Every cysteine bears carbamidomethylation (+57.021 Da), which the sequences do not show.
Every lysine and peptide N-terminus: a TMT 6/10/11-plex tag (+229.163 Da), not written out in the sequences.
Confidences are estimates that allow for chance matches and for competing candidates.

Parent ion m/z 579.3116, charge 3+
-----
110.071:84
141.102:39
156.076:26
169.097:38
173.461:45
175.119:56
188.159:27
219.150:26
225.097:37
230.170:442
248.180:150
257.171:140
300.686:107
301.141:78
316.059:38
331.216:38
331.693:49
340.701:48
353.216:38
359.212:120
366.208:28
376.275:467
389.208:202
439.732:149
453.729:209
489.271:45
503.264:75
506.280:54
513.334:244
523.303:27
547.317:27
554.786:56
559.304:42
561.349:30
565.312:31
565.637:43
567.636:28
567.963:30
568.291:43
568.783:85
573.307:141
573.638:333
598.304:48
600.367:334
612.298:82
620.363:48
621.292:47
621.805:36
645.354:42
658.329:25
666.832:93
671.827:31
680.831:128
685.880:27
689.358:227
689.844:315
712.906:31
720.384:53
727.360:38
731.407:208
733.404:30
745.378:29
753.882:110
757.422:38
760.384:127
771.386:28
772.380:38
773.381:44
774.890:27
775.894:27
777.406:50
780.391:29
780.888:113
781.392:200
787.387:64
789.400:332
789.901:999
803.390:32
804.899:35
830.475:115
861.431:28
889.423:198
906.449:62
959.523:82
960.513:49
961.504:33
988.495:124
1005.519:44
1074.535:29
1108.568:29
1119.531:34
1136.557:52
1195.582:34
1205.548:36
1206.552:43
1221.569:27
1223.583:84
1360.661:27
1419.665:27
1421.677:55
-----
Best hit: EFRDEVMSHK (very strong)
Formula: C70[13C]8H124N18[15N]2O22S
Precursor mass error: +0.0 ppm
Cleavages seen: 9 of 9
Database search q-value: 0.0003
Order not shown by the fragments: none
Fragment ions:
m/z 376.275: y1
m/z 230.170: tag ion
m/z 600.367: y3
m/z 573.638: precursor-NH3 3+
m/z 513.334: y2
m/z 689.358: y9 2+
m/z 453.729: b5 2+
m/z 731.407: y4
m/z 389.208: b4 2+
m/z 889.423: b5-NH3
m/z 573.307: precursor-H2O 3+
m/z 257.171: y2 2+
m/z 680.831: b9 2+
m/z 760.384: b4-NH3
m/z 988.495: b6-NH3
m/z 359.212: b1
m/z 830.475: y5
m/z 300.686: y3 2+
m/z 568.783: b7 2+
m/z 1223.583: b8
m/z 110.071: imm(H)
m/z 959.523: y6
m/z 612.298: b8 2+
m/z 503.264: b6 2+
m/z 906.449: b5
m/z 506.280: b2
m/z 1136.557: b7
m/z 777.406: b4
m/z 331.693: b3 2+
m/z 1005.519: b6
m/z 1206.552: b8-NH3
m/z 645.354: b3-NH3
m/z 331.216: a1
m/z 225.097: internal SH
m/z 1119.531: b7-NH3
m/z 671.827: b9-H2O 2+
m/z 1074.535: y7
m/z 1108.568: a7
m/z 366.208: y4 2+
m/z 1360.661: b9

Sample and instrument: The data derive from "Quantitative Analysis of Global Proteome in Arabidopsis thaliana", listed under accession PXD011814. Organism: Arabidopsis thaliana. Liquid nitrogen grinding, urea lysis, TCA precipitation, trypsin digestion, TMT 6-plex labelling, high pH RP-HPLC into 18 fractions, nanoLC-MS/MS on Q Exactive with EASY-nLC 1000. Experimental condition: material: seedling. The peptides come from proteins digested with trypsin. MS2 spectra: HCD, acquired on Q Exactive.